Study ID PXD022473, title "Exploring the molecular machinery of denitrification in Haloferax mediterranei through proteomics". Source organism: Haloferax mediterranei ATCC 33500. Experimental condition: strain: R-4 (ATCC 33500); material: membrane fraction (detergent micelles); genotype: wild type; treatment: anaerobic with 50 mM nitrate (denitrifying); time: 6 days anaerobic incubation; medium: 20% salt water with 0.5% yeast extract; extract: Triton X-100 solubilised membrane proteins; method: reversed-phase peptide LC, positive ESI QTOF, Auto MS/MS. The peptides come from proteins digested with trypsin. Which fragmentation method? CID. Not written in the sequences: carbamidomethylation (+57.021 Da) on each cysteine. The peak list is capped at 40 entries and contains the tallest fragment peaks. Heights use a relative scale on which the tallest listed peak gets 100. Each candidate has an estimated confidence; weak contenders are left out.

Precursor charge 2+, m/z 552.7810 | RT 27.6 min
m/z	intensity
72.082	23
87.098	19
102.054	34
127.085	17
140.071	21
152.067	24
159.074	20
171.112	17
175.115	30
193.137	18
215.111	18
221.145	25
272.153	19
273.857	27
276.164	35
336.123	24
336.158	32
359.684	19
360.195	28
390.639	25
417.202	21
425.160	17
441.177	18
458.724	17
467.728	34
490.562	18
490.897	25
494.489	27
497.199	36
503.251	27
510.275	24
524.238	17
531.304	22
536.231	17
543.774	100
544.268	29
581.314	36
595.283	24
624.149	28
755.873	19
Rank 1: VATDHAPHTR (99%)
Modifications: none
Formula: C46H73N17O15
Theoretical neutral mass: 1103.5472 Da
Mass error: +0.2 ppm
Bond coverage: 8 of 9
Taxon: Haloferax mediterranei
Termini: one end was not made by the enzyme
Residues the ladder does not order: P7-H8
Peak identities:
imm(V) 72.082
b2 171.112
y1 175.115
y2 276.164
y6(2+) 359.684
y7(2+) 417.202
y8-H2O(2+) 458.724
y8(2+) 467.728
y9(2+) 503.251
y4 510.275
b5 524.238
precursor-H2O(2+) 543.774
precursor-NH3(2+) 544.268
y5 581.314
b6 595.283